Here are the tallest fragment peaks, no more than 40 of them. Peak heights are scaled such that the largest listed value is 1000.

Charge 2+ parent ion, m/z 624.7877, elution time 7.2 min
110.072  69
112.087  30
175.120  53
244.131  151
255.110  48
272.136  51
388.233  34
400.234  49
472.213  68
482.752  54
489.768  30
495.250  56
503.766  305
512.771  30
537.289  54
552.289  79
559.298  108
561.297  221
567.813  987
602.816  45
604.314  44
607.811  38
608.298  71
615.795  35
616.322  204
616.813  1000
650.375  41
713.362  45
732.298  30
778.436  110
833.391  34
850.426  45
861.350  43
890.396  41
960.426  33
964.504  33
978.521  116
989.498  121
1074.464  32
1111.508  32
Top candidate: MARDEEEVNR (0.80)
Fragment matches:
* 175.120 = y1+
* 388.233 = y3+
* 890.396 = y7+
* 732.298 = b6+
* 861.350 = b7+
* 960.426 = b8+
* 1074.464 = b9+
* 272.136 = y2-NH3+
* 615.795 = precursor-H2O++
* 112.087 = imm. R-NH3

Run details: The sample comes from Desulfofundulus sp. TPOSR. Sample conditions: strain: TPOSR (DSM 110707); genome: GCF_011393055.1; material: cells; time: mid-exponential phase. The peptides come from proteins digested with trypsin. Tandem mass spectra were obtained on Orbitrap Exploris 480 by means of HCD fragmentation.